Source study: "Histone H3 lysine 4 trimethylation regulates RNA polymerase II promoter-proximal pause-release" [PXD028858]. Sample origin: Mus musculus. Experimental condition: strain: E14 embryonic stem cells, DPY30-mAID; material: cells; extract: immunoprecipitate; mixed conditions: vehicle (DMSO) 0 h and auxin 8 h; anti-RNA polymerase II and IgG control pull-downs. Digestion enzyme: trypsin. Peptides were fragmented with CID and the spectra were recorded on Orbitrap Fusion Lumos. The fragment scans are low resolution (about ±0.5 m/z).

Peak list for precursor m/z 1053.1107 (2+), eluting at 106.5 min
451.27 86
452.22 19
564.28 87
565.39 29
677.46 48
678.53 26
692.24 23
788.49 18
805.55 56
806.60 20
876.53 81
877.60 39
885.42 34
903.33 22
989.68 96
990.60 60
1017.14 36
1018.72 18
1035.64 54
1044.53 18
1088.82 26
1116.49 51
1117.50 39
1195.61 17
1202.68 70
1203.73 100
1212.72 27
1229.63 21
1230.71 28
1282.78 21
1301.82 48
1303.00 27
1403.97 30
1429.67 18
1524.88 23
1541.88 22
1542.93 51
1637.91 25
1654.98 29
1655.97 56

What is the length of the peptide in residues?
The peptide has 17 residues.

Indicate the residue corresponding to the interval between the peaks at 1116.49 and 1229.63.
Gap 113.14: leucine or isoleucine (L/I), residue mass 113.08.

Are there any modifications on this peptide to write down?
Modified: yes (a TMTpro tag on K17).

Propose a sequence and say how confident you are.
TGLSSEQTVNVLAQILK(+304.21), 0.99

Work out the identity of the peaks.
451.27 is y1, 452.22 is y1 M+1, 564.28 is y2, 565.39 is y2 M+1, 677.46 is y3, 678.53 is y3 M+1, 788.49 is y4-NH3, 805.55 is y4, 806.60 is y4 M+1, 876.53 is y5, 877.60 is y5 M+1, 885.42 is b9-H2O, 903.33 is b9, 989.68 is y6, 990.60 is y6 M+1, 1088.82 is y7, 1116.49 is b11, 1117.50 is b11 M+1, 1202.68 is y8, 1229.63 is b12, 1301.82 is y9, 1303.00 is y9 M+1, 1541.88 is b15, 1637.91 is b16-NH3, 1654.98 is b16

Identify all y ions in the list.
y1, y2, y3, y4, y5, y6, y7, y8 and y9.